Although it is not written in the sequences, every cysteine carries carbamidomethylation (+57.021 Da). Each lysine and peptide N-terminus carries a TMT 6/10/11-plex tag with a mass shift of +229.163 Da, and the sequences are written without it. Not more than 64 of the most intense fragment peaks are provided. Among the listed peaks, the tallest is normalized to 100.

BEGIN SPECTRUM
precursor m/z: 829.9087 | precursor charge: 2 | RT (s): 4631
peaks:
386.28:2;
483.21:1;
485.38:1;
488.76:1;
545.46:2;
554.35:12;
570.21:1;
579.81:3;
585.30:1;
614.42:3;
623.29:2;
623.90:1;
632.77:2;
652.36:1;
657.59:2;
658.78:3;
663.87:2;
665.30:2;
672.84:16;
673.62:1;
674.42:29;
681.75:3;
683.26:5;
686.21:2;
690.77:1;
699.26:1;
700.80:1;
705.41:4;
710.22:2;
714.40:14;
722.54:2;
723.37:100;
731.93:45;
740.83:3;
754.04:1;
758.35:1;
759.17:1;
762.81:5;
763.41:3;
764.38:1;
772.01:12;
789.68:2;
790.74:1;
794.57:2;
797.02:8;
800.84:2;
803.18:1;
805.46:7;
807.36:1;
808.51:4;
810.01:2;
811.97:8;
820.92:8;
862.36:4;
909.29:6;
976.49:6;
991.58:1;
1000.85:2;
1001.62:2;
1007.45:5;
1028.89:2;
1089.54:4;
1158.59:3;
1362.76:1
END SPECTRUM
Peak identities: 570.21 = y5; 683.26 = y6; 1007.45 = y9; 386.28 = b1; 862.36 = b5; 976.49 = b6; 1089.54 = b7; 585.30 = y6-H3PO4; 665.30 = y6-H2O; 699.26 = y7-H3PO4; 554.35 = b3-H3PO4; 764.38 = b5-H3PO4; 991.58 = b7-H3PO4; 1158.59 = b8-H3PO4; 579.81 = b8-H3PO4^2+; 623.29 = b9-H3PO4^2+; 672.84 = b10-H3PO4^2+; 723.37 = b11-H3PO4^2+; 820.92 = precursor-H2O^2+
Candidate peptides:
- RVS[Phospho]PLNLS[Phospho]SVTP, 60%
- RVS[Phospho]PLNLSS[Phospho]VTP, 20%
- RVS[Phospho]PLNLSSVT[Phospho]P, 20%
Positional isomers that this scan does not fully resolve.
Species: Homo sapiens
Neutral mass: 1657.803 Da

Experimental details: Derived from Homo sapiens. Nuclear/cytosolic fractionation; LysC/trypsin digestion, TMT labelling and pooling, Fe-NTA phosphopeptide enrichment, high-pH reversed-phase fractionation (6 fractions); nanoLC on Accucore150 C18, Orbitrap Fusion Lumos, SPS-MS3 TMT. The sample: strain: HEK293T; material: cells; extract: phosphopeptide enrichment (Fe-NTA); fraction: 4. Digestion protease: trypsin. Spectra were recorded on Orbitrap Fusion Lumos using CID fragmentation. MS2 resolution: low (0.5 m/z tolerance).